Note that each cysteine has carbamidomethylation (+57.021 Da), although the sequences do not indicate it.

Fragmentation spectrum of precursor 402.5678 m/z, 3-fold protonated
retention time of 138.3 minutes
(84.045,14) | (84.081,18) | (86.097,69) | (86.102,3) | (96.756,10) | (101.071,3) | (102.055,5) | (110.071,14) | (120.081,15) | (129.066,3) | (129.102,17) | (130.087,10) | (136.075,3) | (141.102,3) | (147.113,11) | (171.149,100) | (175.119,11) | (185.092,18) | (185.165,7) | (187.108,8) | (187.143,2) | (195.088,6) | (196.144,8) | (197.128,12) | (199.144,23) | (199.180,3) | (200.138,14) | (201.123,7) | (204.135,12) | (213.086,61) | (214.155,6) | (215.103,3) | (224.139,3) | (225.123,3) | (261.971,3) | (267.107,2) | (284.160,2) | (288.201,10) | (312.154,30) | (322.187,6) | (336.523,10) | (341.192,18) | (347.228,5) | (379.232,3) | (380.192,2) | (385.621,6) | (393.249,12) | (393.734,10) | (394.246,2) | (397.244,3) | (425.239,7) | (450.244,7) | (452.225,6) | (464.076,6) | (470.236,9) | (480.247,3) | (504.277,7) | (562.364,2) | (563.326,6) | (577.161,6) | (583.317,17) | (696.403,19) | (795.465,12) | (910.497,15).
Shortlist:
1. VVPDVLLEHGK - 99%
PTMs: none | Elemental formula: C55H92N14O16 | Monoisotopic mass: 1204.6816 Da | Precursor error: -0.0 ppm | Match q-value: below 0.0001 | From protein: Citrate synthase (TRIADDRAFT_54073, B3RR13) | Protein positions: 400-410 | Measured neutral mass: 1204.682 Da
Peak identities:
171.149,a_2
86.097,imm. L/I
213.086,int. PD
312.154,int. VPD
199.144,b_2
696.403,y_6
185.092,int. PD-CO
341.192,y_3
84.081,imm. K-NH3
583.317,y_5
129.102,y_1-H2O
910.497,y_8
110.071,imm. H
84.045,imm. E-H2O
795.465,y_7
204.135,y_2
197.128,int. VP
147.113,y_1
130.087,y_1-NH3
336.523,y_9³⁺
470.236,y_4
187.108,y_2-NH3
504.277,y_9²⁺
425.239,int. PDVL
195.088,int. HG
452.225,y_4-H2O
102.055,imm. E
215.103,int. DV
267.107,int. EH
380.192,int. LEH

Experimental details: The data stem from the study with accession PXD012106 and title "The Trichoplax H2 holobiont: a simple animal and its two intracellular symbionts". This one is from Trichoplax sp. H2. Sample details: material: whole animals. The sample was digested using trypsin. Fragment spectra were generated by HCD and measured on Q Exactive.